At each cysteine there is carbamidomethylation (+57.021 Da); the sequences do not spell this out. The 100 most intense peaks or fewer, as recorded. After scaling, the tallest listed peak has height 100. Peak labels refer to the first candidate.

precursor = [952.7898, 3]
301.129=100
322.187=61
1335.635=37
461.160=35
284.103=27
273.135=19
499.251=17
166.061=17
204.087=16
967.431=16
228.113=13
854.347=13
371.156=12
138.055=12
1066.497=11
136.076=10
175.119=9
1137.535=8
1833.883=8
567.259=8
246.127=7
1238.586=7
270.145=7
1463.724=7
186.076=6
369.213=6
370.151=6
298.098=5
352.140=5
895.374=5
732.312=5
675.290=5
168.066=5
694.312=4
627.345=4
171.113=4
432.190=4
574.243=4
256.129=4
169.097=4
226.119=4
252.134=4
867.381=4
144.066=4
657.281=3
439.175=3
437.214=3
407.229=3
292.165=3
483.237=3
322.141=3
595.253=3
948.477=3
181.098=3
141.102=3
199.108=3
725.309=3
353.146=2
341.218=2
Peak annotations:
ion	m/z
b2	301.129
y2	322.187
y11	1335.635
b3	461.160
a2	273.135
internal PASDK	499.251
y7	967.431
y6	854.347
internal PASD	371.156
y8	1066.497
immonium Y	136.076
y1	175.119
y9	1137.535
y16	1833.883
y10	1238.586
internal PTA	270.145
y12	1463.724
internal PTAV	369.213
internal HC	298.098
b7	895.374
b6	732.312
b5	675.290
y5	694.312
internal AV	171.113
internal CLTG	432.190
b4	574.243
internal PAS	256.129
internal PA	169.097
internal PTA-H2O	252.134
a7	867.381
b5-H2O	657.281
y3	437.214
internal YK	292.165
internal TGY	322.141
internal PT-H2O	181.098
internal PA-CO	141.102
internal PT	199.108
Hits:
1. YHCLTGYKPASDKPTAVICQEDFR (confident)
Molecular formula: C125H190N34O39S2
Theoretical neutral mass: 2855.3371 Da
Mass error: +3.7 ppm
Bond coverage: 18 of 23
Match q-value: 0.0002
Protein: Complement component 4 binding protein alpha (C4BPA, A0A3Q2HVB6)
Location: 450-473
Species: Equus caballus
Neutral mass: 2855.348 Da

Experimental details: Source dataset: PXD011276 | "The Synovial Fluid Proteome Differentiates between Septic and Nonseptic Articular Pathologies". Sample species: Equus caballus. Sample conditions: material: synovial fluid; health: healthy; collection: post mortem, abattoir; extract: ProteoMiner low-abundance protein enrichment, on-bead tryptic digest. Proteins were digested with trypsin. Instrument = Q Exactive.